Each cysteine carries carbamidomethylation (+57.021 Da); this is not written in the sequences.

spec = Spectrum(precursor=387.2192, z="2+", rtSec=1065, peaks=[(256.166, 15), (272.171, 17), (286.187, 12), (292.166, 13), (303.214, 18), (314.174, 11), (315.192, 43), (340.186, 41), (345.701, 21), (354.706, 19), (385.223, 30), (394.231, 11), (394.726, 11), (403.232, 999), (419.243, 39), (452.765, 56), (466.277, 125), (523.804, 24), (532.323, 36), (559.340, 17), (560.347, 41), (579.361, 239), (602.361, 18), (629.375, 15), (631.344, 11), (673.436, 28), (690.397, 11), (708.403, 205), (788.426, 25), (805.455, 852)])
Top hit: SGPLFPR, probability 0.90
PTMs: none
Chemical formula: C36H56N10O9
Calculated monoisotopic mass: 772.4232 Da
Matched intensity: 5%
Cleavages seen: 4 of 6
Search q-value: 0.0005
Order not fixed by the main ion series: S1-G2, P6-R7
Assignments: 272.171: y2, 315.192: y5++, 419.243: y3, 532.323: y4, 629.375: y5
Probable co-eluting peptide: IAAVPEIYKR (3+, m/z 387.23): 256.166: b3, 303.214: y2, 466.277: y3, 579.361: y4, 708.403: y5, 805.455: y6

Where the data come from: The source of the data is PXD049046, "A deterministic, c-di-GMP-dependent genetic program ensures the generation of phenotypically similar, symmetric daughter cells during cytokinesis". Sample: Myxococcus xanthus. Recorded for this sample: material: cells; treatment: biotin 100 µM and cephalexin 35 µg/ml; time: 4 h; medium: 1% CTT liquid medium; extract: streptavidin enrichment of biotinylated proteins, on-bead tryptic digest. Digest: trypsin. The instrument was Orbitrap Exploris 480, and the fragmentation method was HCD.